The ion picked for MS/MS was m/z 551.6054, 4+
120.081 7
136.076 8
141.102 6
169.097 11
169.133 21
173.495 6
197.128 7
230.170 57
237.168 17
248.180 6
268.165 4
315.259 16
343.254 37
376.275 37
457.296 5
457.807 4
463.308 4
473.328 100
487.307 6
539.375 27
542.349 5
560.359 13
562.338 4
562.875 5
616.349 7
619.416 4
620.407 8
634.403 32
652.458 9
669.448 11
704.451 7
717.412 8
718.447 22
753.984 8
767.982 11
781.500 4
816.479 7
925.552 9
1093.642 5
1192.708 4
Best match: (tmt)-IPVLEEK(tmt)PAVPVPK(tmt)
Match confidence: 99%
Formula: C96[13C]12H182N19[15N]3O25 | Precursor error: -1.6 ppm | Matched intensity: 79% | Bonds covered: 9 of 13 | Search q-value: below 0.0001 | Protein: Titin (A0A480SN35) | Species: Sus scrofa | Observed mass: 2202.392 Da | Order not shown by the fragments: P2-V3, E6-K7, P8-A9, P11-V12
Assigned peaks: 141.10 internal-PA-28, 169.10 internal-PA, 169.13 internal-PV-28, 197.13 internal-PV, 230.17 whole tag, 237.17 y2^2, 268.17 internal-PAV, 315.26 a1, 343.25 b1, 376.28 y1, 473.33 y2, 487.31 internal-EK(tmt), 539.38 b3, 616.35 internal-EEK(tmt), 634.40 b7^2, 652.46 b4, 669.45 y4, 718.45 b9^2, 767.98 b10^2, 781.50 b5, 925.55 internal-PVLEEK(tmt)

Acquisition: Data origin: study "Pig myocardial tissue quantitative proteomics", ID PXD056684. The biological material was derived from Sus scrofa domesticus. The sample: strain: Large White; material: myocardial tissue. For digestion, trypsin was used. Recorded with HCD fragmentation (instrument: Orbitrap Fusion).